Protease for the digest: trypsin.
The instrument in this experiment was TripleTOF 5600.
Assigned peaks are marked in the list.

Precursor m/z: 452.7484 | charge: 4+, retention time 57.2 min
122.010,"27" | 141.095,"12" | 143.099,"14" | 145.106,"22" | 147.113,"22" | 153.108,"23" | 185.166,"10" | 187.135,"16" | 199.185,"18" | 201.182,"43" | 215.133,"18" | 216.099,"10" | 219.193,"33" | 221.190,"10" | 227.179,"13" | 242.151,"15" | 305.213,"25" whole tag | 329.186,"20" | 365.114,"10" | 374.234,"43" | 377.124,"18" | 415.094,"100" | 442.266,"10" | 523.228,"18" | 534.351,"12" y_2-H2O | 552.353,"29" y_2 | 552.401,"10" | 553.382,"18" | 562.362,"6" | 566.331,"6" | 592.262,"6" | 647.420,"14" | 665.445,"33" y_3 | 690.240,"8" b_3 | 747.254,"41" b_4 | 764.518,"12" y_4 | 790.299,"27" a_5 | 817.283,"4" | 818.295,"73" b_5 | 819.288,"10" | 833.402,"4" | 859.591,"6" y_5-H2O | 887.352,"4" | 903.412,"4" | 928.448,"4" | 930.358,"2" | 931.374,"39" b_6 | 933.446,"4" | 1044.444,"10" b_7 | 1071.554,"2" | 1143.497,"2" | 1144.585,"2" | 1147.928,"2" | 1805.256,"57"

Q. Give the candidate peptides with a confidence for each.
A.
1. (itraq8)-C(mmts)C(mmts)SGAIIVLTK(itraq8) | almost certain, 99%

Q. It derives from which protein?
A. Pyruvate kinase PKM (PKM, P14618), residues 423 to 433.

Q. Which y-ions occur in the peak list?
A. y2, y3 and y4.

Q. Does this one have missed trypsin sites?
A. No.